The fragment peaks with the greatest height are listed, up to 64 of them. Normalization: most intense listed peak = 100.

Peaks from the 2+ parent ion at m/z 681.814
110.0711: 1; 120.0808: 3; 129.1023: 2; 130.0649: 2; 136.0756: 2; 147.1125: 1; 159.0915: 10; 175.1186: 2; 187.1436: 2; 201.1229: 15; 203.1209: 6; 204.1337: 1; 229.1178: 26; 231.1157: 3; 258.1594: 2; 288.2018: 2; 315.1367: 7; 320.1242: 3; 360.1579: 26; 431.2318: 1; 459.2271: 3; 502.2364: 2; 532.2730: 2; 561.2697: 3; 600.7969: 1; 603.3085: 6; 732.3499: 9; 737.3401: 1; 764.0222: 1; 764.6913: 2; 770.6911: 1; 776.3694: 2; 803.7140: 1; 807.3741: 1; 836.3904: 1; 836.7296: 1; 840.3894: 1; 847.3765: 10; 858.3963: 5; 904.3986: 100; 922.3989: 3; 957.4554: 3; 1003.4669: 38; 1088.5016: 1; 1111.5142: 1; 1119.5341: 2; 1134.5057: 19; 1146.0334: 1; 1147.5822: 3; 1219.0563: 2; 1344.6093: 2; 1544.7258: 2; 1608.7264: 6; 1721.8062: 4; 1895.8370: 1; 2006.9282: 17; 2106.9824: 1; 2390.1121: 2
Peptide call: DLMVGDEAS(+27.99)ELR, 90%
Mods: formylation on S9
Intensity explained: 72%
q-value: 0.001
Residues the ladder does not order: D1-L2, S9-E10
Peak annotations: {"175.1186": "y1", "201.1229": "a2", "203.1209": "int MV-CO", "229.1178": "b2", "231.1157": "int MV", "288.2018": "y2", "360.1579": "b3", "431.2318": "a4", "459.2271": "b4", "502.2364": "y9++", "532.2730": "y4", "603.3085": "y5", "732.3499": "y6", "847.3765": "y7", "904.3986": "y8", "1003.4669": "y9", "1134.5057": "y10"}

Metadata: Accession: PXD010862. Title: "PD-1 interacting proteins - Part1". The sample comes from Mus musculus. Conditions of this sample: material: CD4+ effector T cells; extract: Strep-Tactin affinity purification of PD-1 complexes. Proteins were proteolysed with trypsin. The instrument was Orbitrap Fusion Lumos. Fragment m/z values are singly charged equivalents where a charge could be assigned, and as recorded otherwise.